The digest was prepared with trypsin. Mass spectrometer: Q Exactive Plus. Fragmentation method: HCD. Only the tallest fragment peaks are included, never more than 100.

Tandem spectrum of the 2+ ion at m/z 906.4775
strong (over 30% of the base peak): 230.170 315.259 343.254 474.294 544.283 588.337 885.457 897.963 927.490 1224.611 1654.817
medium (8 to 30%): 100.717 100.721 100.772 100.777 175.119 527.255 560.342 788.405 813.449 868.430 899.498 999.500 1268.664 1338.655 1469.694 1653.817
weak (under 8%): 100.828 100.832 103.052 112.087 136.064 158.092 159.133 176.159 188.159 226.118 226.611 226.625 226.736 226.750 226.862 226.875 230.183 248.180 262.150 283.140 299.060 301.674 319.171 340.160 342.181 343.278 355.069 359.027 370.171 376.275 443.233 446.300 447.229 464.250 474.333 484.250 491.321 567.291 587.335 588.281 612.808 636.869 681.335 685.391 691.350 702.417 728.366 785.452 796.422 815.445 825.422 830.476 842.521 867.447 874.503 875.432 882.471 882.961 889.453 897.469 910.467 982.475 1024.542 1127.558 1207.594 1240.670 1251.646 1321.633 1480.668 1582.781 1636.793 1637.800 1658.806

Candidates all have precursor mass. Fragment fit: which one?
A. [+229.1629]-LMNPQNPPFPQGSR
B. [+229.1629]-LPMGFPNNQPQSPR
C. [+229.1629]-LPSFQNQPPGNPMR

Best fit: A

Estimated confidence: high, 99%
Fragment ions: 588.337 b3; 885.457 y8; 927.490 b6; 230.170 intact tag; 343.254 b1; 1224.611 y11; 474.294 b2; 897.963 precursor-NH3++; 544.283 y5; 315.259 a1; 1469.694 y13; 813.449 b5; 1338.655 y12; 175.119 y1; 999.500 y9; 868.430 y8-NH3; 560.342 a3; 899.498 a6; 527.255 y5-NH3; 788.405 y7; 1268.664 b9; 319.171 y3; 226.118 int(PQ); 446.300 a2; 897.469 precursor-H2O++; 685.391 b4; 910.467 b6-NH3; 340.160 int(NPQ); 1127.558 y10; 1024.542 b7; 342.181 int(PPF); 867.447 y8-H2O; 785.452 a5; 262.150 y2; 1207.594 y11-NH3; 443.233 y8++; 567.291 int(PPFPQ); 982.475 y9-NH3; 612.808 y11++; 681.335 int(PQNPPF); 447.229 y4; 112.087 R-NH3 immonium; 1321.633 y12-NH3; 691.350 y6; 370.171 int(PQGS); 1240.670 a9; 1251.646 b9-NH3; 283.140 int(PQG); 796.422 b5-NH3; 158.092 y1-NH3